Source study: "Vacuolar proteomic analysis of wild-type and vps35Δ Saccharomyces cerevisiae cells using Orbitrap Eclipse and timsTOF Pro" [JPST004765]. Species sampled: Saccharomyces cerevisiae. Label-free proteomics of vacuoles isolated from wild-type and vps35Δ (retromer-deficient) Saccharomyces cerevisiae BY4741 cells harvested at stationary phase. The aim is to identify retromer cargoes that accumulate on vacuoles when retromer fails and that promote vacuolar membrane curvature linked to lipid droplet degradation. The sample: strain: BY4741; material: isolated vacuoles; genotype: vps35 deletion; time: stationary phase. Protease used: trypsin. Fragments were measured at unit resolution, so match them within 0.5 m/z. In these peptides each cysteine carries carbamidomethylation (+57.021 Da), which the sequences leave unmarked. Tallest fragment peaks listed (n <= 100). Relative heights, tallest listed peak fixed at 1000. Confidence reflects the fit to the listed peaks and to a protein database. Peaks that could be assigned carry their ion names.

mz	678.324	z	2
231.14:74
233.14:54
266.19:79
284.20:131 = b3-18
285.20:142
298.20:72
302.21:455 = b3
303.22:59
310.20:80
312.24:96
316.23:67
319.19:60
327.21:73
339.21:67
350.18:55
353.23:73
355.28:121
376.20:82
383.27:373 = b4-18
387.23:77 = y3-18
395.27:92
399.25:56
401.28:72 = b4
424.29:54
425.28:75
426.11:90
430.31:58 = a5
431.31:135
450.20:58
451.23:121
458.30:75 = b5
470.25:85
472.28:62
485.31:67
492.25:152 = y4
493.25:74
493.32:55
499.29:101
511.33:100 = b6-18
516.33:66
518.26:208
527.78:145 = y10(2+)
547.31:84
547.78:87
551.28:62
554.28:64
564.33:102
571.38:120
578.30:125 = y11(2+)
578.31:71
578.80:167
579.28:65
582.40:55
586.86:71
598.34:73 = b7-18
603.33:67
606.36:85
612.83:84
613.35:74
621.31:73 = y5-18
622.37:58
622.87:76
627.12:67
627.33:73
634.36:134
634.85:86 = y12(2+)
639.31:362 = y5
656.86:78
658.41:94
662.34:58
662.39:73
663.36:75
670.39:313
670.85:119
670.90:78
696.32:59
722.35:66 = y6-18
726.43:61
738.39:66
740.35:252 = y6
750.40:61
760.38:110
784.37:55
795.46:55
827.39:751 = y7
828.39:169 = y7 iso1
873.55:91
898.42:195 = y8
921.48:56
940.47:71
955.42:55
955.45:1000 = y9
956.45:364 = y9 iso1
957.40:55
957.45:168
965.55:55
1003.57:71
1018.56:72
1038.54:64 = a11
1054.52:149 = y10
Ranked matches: {"SITVGASTFSDDR": 0.99}
Explained intensity: 46%; Cleavages seen: 9 of 12; Stretches of unproven order: S10-R13